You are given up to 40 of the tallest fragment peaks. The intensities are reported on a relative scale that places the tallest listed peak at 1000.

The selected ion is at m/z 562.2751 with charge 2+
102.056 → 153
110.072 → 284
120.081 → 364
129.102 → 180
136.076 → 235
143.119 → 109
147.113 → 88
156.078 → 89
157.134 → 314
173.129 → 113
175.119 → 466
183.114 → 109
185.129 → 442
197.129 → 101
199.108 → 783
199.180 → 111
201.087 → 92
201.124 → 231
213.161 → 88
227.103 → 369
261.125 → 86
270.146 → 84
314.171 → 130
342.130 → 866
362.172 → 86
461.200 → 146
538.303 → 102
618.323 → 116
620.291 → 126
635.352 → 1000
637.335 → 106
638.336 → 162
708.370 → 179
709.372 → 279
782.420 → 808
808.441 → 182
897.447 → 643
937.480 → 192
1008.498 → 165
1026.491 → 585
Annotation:
- y_1, 175.12
- y_4, 538.30
- y_5, 635.35
- y_6, 782.42
- y_7, 897.45
- y_8, 1026.49
- b_2, 227.10
- b_3, 342.13
- y_5-NH3, 618.32
- a_2, 199.11
- internal TV-CO, 173.13
- internal TV-H2O, 183.11
- internal TV, 201.12
- internal PY, 261.13
- internal PYT, 362.17
- Imm-E, 102.06
- Imm-F, 120.08
- Imm-Y, 136.08
Interpretation: PEDFPYTVR [confident, 99%]
Elemental formula: C52H74N12O16; Theoretical neutral mass: 1122.5346 Da; Error: +1.0 ppm; Backbone bonds with an ion: 6 of 8; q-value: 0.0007; Observed mass: 1122.536 Da; Stretches of unproven order: Y6-V8

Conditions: The protease here was trypsin. These spectra were measured on Q Exactive.